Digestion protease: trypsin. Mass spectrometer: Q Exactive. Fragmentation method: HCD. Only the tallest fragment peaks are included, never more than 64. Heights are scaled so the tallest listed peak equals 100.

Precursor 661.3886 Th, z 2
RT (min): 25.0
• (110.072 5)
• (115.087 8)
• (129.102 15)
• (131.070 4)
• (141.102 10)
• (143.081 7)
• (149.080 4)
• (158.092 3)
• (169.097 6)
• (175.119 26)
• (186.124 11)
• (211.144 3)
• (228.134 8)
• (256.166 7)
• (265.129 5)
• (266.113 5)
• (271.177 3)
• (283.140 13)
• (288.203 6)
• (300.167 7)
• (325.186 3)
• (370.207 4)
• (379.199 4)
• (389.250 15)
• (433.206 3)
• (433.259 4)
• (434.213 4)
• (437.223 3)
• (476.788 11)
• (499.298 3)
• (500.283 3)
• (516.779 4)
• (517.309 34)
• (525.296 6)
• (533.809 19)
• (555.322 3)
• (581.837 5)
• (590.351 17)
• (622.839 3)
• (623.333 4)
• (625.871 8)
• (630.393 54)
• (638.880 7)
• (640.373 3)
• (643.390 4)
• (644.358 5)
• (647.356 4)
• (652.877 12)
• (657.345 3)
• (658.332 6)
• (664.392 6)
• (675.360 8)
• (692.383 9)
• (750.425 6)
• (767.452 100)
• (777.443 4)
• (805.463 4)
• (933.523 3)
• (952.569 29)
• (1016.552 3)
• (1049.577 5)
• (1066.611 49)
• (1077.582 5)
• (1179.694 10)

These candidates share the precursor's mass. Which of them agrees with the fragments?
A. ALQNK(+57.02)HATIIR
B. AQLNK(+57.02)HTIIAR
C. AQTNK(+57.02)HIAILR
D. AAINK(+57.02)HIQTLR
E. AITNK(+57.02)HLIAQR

D - AAINK(+57.02)HIQTLR.

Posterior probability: 0.90
Ion assignments:
* 110.072 = H immonium
* 115.087 = a(2)
* 143.081 = b(2)
* 158.092 = y(1)-NH3
* 175.119 = y(1)
* 228.134 = int. IN
* 256.166 = b(3)
* 271.177 = y(2)-NH3
* 288.203 = y(2)
* 300.167 = int. NK(+57.02)
* 370.207 = b(4)
* 389.250 = y(3)
* 437.223 = int. NK(+57.02)H
* 476.788 = y(7)++
* 499.298 = y(4)-H2O
* 500.283 = y(4)-NH3
* 517.309 = y(4)
* 525.296 = y(8)-NH3++
* 533.809 = y(8)++
* 555.322 = b(5)
* 581.837 = y(9)-NH3++
* 590.351 = y(9)++
* 625.871 = y(10)++
* 630.393 = y(5)
* 652.877 = precursor-NH3++
* 664.392 = a(6)
* 675.360 = b(6)-NH3
* 692.383 = b(6)
* 750.425 = y(6)-NH3
* 767.452 = y(6)
* 805.463 = b(7)
* 933.523 = b(8)
* 952.569 = y(7)
* 1049.577 = y(8)-NH3
* 1066.611 = y(8)
* 1179.694 = y(9)